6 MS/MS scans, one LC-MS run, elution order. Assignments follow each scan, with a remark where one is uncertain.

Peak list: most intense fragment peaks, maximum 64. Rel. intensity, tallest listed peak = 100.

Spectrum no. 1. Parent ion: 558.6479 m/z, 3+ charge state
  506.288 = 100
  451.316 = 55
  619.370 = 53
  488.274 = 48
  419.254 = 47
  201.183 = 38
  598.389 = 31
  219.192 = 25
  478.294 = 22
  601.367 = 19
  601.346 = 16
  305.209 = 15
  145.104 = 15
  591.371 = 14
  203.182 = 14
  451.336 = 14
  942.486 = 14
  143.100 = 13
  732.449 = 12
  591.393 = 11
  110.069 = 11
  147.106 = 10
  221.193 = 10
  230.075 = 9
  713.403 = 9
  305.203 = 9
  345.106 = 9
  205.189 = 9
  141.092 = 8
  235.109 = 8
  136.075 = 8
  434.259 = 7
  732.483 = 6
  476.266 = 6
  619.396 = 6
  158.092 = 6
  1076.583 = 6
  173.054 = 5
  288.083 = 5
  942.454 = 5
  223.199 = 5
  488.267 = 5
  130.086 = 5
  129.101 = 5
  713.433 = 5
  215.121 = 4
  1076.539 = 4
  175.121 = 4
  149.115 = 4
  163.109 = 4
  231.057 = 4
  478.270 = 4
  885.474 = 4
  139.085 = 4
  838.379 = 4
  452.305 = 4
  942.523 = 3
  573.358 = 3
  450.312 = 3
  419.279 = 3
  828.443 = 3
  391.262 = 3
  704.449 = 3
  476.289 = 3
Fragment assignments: y1 +K[iTRAQ8plex] (451.316), y2 +F (598.389), y3 +D (713.403), y4 +D (828.443), y5 +G (885.474), y6 +G (942.486), b1 +[iTRAQ8plex]-N (419.254), b2 +S (506.288), b3 +L (619.370), b4 +I (732.449), b8 (1076.539), b2-H2O (488.274), b3-H2O (601.367), a1 (391.262), a2 (478.294), a3 (591.371), GD internal (173.054), GGD internal (230.075), GDD internal (288.083), cleaved tag (305.209)
Match: [iTRAQ8plex]-NSLIGGDDFK[iTRAQ8plex] (high)
Molecular formula: C60[13C]14H120N18[15N]2O23

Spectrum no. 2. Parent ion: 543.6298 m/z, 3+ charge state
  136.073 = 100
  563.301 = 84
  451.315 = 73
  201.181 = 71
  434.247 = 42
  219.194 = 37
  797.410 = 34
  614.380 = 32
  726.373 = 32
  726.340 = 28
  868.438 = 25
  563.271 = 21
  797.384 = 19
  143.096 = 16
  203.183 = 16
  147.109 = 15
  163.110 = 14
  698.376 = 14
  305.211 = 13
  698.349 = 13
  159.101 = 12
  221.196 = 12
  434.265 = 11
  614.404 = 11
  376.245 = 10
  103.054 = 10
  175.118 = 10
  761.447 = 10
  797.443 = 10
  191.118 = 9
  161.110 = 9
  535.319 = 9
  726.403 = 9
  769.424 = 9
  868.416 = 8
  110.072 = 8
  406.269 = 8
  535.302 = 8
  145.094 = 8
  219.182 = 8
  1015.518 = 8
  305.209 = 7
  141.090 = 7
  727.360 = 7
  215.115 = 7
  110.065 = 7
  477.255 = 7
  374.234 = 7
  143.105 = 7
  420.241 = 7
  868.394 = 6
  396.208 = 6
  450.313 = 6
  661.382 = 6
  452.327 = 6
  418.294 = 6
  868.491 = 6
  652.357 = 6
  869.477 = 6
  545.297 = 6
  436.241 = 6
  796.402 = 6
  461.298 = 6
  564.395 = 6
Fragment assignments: y1 +K[iTRAQ8plex] (451.315), y2 +Y (614.380), y3 +F (761.447), b1 +[iTRAQ8plex]-E (434.247), b2 +E (563.301), b3 +Y (726.373), b4 +A (797.410), b5 +A (868.438), b6 +F (1015.518), b2-H2O (545.297), a2 (535.302), a3 (698.376), immonium Y (136.073), cleaved tag (305.211)
Match: [iTRAQ8plex]-EEYAAFYK[iTRAQ8plex] (high)
Molecular formula: C63[13C]14H113N15[15N]2O21

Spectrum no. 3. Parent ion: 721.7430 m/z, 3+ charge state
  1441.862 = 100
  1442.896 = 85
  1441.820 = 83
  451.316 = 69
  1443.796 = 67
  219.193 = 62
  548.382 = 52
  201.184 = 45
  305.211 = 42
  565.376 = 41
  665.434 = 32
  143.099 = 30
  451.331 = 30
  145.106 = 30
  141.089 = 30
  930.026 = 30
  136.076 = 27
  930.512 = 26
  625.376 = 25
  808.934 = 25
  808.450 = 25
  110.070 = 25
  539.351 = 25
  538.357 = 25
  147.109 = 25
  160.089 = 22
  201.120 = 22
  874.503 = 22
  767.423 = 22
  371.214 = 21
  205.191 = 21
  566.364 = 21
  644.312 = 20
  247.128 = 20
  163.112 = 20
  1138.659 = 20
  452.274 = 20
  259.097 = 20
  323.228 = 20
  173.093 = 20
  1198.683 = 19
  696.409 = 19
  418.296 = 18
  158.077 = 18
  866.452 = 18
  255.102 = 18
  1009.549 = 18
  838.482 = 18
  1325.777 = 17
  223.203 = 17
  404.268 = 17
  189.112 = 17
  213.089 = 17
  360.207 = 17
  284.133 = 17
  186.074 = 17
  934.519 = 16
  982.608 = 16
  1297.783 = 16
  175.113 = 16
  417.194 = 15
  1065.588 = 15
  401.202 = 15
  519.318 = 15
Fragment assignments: y1 +K[iTRAQ8plex] (451.316), y2 +P (548.382), y9 (1325.777), b1 +[iTRAQ8plex]-I (418.296), b2 +F (565.376), b4 +C[Carbamidomethyl]L (838.482), b7 +GLG (1065.588), cleaved tag (305.211)
Match: [iTRAQ8plex]-IFC[Carbamidomethyl]LGLGQFQFPK[iTRAQ8plex] (low)

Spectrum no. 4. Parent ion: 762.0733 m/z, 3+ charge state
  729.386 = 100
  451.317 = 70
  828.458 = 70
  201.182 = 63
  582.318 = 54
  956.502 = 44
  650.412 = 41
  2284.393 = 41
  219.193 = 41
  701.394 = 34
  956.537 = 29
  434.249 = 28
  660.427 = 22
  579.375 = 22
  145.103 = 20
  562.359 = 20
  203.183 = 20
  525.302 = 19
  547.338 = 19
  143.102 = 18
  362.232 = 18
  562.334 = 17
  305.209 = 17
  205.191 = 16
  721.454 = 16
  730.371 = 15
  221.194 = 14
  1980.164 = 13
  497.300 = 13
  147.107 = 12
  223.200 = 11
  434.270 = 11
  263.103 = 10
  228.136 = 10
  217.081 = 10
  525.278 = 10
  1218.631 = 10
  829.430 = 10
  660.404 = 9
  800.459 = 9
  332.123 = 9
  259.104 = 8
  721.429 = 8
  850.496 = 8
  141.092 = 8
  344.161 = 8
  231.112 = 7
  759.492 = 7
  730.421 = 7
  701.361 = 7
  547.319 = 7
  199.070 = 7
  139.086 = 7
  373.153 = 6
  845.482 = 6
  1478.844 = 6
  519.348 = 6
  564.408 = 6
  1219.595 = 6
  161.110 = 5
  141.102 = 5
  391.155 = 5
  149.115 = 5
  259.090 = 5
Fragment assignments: y1 +K[iTRAQ8plex] (451.317), y2 +Q (579.375), y3 +A (650.412), y4 +A (721.454), y5 +E (850.496), b1 +[iTRAQ8plex]-G (362.232), b2 +Y (525.302), b3 +G (582.318), b4 +F (729.386), b5 +V (828.458), b6 +Q (956.502), b8 +FD (1218.631), y2-NH3 (562.359), y7-NH3²⁺ (525.278), a2 (497.300), a4 (701.394), a5 (800.459), SE-H2O internal (199.070), SE internal (217.081), VQ internal (228.136), EE internal (259.090), FD internal (263.103)
Match: [iTRAQ8plex]-GYGFVQFDSEEAAQK[iTRAQ8plex] (fairly high)
Molecular formula: C89[13C]14H154N24[15N]2O32 | From protein: Polyadenylate-binding protein (Ahy_B10g103251, A0A444X3D0) | Protein positions: 160-174

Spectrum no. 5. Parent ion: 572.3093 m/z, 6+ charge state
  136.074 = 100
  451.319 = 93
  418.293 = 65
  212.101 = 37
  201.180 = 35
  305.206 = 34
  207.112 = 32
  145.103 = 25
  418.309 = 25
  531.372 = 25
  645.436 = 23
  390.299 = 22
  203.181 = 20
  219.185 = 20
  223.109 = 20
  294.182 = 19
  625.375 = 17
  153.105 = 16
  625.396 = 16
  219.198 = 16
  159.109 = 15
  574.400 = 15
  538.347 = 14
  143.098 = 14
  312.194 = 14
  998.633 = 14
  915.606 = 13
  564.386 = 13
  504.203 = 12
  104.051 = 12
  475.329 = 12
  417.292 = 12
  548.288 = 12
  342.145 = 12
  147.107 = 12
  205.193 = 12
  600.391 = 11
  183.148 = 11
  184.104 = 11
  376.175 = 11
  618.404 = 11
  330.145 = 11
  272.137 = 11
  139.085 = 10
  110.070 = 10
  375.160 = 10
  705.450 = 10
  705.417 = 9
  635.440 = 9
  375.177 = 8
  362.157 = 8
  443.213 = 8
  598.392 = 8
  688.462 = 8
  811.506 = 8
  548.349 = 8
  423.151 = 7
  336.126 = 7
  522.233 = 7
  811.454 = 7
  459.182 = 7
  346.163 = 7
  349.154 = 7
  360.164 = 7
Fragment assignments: y1 +K[iTRAQ8plex] (451.319), y2 +S (538.347), y3 +S (625.375), b1 +[iTRAQ8plex]-L (418.293), b2 +I (531.372), b3 +S (618.404), b4 +S (705.450), b3-H2O (600.391), b7-H2O (998.633), a1 (390.299), PNY internal (375.160), PNYE internal (504.203), immonium M (104.051), immonium Y (136.074)
Match: [iTRAQ8plex]-LISSPLTMASYGDVIYVPNYESVSSK[iTRAQ8plex] (fairly high)
Molecular formula: C141[13C]14H246N34[15N]2O48S

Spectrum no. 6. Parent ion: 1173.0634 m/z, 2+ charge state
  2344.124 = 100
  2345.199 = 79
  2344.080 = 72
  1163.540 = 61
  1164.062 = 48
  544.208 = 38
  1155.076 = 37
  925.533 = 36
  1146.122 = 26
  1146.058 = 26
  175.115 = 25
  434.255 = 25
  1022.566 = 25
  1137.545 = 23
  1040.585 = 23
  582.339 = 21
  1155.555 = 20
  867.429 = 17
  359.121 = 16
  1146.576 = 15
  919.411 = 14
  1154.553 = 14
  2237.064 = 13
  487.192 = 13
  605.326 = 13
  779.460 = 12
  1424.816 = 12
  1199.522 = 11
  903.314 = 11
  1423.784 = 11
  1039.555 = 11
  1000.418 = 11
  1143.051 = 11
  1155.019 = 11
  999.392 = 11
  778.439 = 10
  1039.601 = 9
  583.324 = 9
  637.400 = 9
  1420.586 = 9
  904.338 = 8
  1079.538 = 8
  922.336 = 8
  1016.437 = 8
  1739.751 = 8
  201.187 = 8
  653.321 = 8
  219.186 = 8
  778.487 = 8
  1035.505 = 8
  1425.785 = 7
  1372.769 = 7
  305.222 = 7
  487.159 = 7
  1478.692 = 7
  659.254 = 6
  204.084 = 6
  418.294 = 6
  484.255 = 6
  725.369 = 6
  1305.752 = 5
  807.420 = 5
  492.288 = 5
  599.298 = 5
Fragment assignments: no ion series assigned
Match: no confident match

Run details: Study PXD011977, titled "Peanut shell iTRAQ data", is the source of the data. Sample from Arachis hypogaea. Sample conditions: run type: fraction series; material: shell; extract: high-pH reversed-phase peptide fraction; itraq channels: mixed treatment conditions. The digest was prepared with trypsin. Data acquired on TripleTOF 5600.